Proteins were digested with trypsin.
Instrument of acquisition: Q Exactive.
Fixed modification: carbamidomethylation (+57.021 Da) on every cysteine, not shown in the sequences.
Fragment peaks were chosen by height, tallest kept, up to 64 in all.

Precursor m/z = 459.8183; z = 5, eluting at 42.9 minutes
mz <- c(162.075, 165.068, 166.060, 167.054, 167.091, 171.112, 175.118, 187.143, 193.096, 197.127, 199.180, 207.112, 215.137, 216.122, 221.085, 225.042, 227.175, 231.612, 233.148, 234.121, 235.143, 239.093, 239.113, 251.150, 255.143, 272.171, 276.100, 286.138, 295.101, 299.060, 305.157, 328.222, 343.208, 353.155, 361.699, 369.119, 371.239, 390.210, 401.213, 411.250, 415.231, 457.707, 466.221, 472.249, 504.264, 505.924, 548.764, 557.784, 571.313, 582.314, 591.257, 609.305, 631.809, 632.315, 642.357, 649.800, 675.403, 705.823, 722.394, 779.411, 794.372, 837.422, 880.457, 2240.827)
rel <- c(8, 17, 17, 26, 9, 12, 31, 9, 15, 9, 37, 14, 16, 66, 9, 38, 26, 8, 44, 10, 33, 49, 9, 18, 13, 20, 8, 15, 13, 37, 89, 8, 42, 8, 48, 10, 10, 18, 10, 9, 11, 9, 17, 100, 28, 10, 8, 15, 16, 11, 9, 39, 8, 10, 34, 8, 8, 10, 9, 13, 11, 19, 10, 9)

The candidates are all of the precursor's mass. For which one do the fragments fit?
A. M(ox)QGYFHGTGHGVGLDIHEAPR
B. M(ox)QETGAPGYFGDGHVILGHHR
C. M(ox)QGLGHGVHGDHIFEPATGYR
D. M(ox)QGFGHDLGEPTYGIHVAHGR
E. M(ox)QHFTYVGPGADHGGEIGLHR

(A)

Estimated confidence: 99%
Annotation: {"175.118": "y1", "255.143": "y2-NH3", "272.171": "y2", "276.100": "b2", "286.138": "internal GLD", "305.157": "y5++", "343.208": "y3", "353.155": "internal HGTG", "361.699": "y6++", "472.249": "y4", "504.264": "y9++", "505.924": "y15+++", "582.314": "y11++", "609.305": "y5", "722.394": "y6", "837.422": "y7"}
Another precursor seems to contribute: YVSFTHAGLPER (3+), giving y3 401.213, y5 571.313, y6 642.357, y7 779.411, y8 880.457